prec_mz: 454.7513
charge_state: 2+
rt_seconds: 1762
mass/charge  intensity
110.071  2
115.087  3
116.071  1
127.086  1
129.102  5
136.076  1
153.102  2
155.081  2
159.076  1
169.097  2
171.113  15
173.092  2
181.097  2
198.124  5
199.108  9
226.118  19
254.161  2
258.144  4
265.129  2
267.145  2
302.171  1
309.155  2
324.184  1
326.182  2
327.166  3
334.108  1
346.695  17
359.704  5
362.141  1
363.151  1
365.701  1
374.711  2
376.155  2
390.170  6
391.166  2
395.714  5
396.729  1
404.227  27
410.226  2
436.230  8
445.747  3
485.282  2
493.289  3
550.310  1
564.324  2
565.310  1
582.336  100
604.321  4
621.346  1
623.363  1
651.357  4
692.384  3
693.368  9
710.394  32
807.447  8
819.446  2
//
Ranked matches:
1. TPQPRAPAA (confident, 99%)
Theoretical neutral mass: 907.4876 Da
Matched intensity: 77%
Protein: Proline-rich nuclear receptor coactivator 1 (PNRC1, Q12796)
Position in protein: 69-77
Species: Homo sapiens
What each peak is: internal AP 169.10 | a2 171.11 | b2-H2O 181.10 | internal PQ-CO 198.12 | b2 199.11 | internal PQ 226.12 | internal PR 254.16 | y3 258.14 | b3-H2O 309.16 | b6++ 326.18 | b3 327.17 | b7-H2O++ 365.70 | b7++ 374.71 | y8-NH3++ 395.71 | y8++ 404.23 | b8++ 410.23 | parent-H2O++ 445.75 | y5 485.28 | internal PRAPA 493.29 | internal PQPRA 550.31 | y6-NH3 565.31 | y6 582.34 | a6 623.36 | b6 651.36 | y7-NH3 693.37 | y7 710.39 | y8 807.45 | b8 819.45

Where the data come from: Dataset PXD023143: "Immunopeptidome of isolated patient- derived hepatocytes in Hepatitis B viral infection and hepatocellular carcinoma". Origin (species): Homo sapiens. Sample conditions: extract: HLA-I bound peptides (immunoprecipitation). No protease was added before measurement. Acquired on Orbitrap Fusion Lumos with HCD.